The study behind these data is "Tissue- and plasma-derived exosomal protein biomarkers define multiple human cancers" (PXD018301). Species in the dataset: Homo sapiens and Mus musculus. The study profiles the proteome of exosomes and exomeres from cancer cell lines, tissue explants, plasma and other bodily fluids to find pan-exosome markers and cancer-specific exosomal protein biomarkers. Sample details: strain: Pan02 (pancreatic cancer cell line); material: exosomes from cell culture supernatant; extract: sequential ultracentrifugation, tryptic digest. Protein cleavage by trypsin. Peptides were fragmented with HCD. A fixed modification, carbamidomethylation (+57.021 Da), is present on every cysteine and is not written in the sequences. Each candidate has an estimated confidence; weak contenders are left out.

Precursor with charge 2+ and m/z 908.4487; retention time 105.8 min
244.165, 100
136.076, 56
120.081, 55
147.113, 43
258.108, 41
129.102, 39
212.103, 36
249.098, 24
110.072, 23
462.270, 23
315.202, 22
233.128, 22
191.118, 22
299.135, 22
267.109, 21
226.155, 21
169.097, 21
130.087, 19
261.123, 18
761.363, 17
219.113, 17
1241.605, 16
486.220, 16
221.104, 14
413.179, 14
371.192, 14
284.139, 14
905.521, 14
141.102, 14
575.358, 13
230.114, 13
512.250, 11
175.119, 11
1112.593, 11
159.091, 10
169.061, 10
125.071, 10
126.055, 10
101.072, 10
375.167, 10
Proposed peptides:
- YPNSLECTYIIFAPK (confidence 0.99)
Mods: only the fixed ones; Chemical formula: C85H126N18O24S; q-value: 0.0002; Source protein: Neuropilin-1 (Nrp1, P97333); Location: 167-181; Organism: Mus musculus; Precursor neutral mass: 1814.883 Da
Fragment ions: F immonium 120.081; y1-18 129.102; y1-17 130.087; Y immonium 136.076; internal AP-28 141.102; y1 147.113; internal AP 169.097; internal FA-28 191.118; internal PN 212.103; internal FA 219.113; y2-18 226.155; a2 233.128; y2 244.165; b2 261.123; internal PNS 299.135; y3 315.202; b3 375.167; y4 462.270; y5 575.358; y9 1112.593; y10 1241.605